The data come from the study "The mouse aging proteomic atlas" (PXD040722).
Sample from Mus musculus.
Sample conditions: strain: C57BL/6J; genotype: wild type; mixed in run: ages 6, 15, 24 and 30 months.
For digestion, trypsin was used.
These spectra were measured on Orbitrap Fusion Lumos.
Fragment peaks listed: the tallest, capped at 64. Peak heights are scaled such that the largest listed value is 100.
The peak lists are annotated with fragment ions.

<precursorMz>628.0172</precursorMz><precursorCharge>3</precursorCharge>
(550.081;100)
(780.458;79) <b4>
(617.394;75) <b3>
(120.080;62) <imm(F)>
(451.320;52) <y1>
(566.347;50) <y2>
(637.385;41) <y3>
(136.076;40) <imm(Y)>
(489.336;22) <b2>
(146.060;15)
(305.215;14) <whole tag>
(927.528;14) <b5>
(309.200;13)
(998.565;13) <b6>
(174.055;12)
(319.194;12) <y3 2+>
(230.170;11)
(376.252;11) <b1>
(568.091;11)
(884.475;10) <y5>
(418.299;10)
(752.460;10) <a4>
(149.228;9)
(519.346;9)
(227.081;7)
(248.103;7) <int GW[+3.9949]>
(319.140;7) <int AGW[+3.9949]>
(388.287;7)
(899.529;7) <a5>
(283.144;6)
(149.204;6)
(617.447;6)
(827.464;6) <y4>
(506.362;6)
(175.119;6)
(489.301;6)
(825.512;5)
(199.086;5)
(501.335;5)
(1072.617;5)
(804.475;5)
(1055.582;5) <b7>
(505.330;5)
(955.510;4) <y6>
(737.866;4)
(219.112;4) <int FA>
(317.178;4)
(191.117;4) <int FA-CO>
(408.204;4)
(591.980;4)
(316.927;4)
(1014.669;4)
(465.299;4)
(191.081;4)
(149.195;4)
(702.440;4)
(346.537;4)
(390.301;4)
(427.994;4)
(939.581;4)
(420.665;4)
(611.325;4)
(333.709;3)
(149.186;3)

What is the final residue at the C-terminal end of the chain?
Lysine [K].

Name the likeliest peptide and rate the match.
[+304.2071]-ALQYFAGW[+3.9949]ADK[+304.2071]
Match confidence: fairly high
Also possible: none close